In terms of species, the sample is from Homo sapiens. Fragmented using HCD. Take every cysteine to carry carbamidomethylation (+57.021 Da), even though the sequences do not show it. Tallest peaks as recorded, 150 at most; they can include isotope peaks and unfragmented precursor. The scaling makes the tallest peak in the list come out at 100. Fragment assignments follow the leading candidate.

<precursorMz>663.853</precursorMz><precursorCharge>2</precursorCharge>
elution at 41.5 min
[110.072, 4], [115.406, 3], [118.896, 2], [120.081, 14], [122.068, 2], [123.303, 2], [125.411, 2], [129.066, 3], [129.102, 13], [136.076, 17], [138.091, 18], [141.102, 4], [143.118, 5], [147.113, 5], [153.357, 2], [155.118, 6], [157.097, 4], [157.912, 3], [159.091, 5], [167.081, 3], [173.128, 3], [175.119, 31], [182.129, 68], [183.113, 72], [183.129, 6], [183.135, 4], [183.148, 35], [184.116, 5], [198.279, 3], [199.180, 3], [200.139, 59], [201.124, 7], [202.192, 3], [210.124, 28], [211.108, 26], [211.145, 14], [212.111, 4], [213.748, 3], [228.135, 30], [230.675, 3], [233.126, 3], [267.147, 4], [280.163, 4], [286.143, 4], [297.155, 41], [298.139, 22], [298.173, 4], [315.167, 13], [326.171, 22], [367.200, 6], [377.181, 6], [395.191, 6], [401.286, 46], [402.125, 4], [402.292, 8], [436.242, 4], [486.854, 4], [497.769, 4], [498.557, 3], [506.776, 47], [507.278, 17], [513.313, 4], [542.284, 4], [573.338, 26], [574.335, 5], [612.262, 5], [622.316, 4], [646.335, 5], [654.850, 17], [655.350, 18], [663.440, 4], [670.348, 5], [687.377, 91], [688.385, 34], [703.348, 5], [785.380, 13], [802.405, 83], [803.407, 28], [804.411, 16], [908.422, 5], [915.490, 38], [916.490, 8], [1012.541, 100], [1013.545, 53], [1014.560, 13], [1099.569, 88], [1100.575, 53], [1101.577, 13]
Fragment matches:
1012.541  y9
687.377  y6
1099.569  y10
802.405  y7
200.139  a2
1013.545  y9 isotope
1100.575  y10 isotope
506.776  y9++
401.286  y3
297.155  b3-H2O
915.490  y8
183.148  internal-PL-CO
688.385  y6 isotope
175.119  y1
228.135  b2
803.407  y7 isotope
210.124  b2-H2O
573.338  y5
211.108  b2-NH3
298.139  b3-NH3
326.171  internal-PLD
655.350  prec-NH3++
654.850  prec-H2O++
507.278  y9++ isotope
804.411  y7 2nd isotope
211.145  internal-PL
1101.577  y10 2nd isotope
315.167  b3
785.380  y7-NH3
402.292  y3 isotope
916.490  y8 isotope
395.191  b4-NH3
908.422  b9-H2O
612.262  internal-PLDNGD
670.348  y6-NH3
622.316  b6-H2O
497.769  y9-H2O++
280.163  internal-SPL-H2O
212.111  b2-NH3 isotope
298.173  internal-SPL
402.125  internal-DNGD
Ranking:
  QVSPLDNGDLIR (99%)
Chemical formula: C56H95N17O20; Source protein: Tyrosine-protein phosphatase non-receptor type 6 (PTPN6, P29350); Location: 396-407; Neutral mass: 1325.691 Da; Residues the ladder does not order: Q1-V2, G8-D9